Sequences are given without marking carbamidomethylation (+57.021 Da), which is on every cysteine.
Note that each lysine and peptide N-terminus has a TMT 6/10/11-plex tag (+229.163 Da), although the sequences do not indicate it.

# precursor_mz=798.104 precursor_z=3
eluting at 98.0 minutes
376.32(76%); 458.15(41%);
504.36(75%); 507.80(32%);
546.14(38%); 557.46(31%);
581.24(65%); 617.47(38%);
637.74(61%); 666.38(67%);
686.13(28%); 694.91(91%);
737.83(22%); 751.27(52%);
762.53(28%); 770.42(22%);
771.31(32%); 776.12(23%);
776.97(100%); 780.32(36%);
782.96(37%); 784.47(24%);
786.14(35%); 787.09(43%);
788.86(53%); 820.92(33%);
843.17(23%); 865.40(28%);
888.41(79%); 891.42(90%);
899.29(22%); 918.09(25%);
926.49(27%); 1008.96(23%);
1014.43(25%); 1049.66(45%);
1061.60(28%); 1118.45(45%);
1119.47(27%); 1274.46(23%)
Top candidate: PVMPNM[+15.9949]VFIGGINCLQK
Probability: 0.50
Runners-up: PVM[+15.9949]PNMVFIGGINCLQK (prob. 0.45)
Positional isomers that this scan does not fully resolve.
Source protein: UDP-glucuronosyltransferase 1A9 (Ugt1a9, Q62452) | Location: 262-278
Annotation (top candidate): 376.32 (y1+) | 504.36 (y2+) | 557.46 (b3+) | 581.24 (b8++) | 617.47 (y3+) | 637.74 (b9++) | 666.38 (b10++) | 686.13 (b11-H2O++) | 694.91 (b11++) | 751.27 (b12++) | 888.41 (b14++) | 891.42 (y5+) | 1008.96 (b16++) | 1014.43 (b7+) | 1061.60 (y7+) | 1118.45 (y8+) | 1119.47 (y8+ isotope)

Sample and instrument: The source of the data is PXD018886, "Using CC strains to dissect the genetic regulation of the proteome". Sample species: Mus musculus. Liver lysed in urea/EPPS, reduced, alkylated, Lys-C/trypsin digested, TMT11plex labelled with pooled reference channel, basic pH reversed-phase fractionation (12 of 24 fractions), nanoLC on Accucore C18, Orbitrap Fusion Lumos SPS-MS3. Recorded for this sample: material: liver; strain: Collaborative Cross inbred strains (mixed); mixed: 10 Collaborative Cross mice of both sexes plus pooled reference channel. The peptides come from proteins digested with trypsin. The measurements used Orbitrap Fusion Lumos as the mass spectrometer and CID for fragmentation. Expect fragment mass errors of up to 0.5 m/z.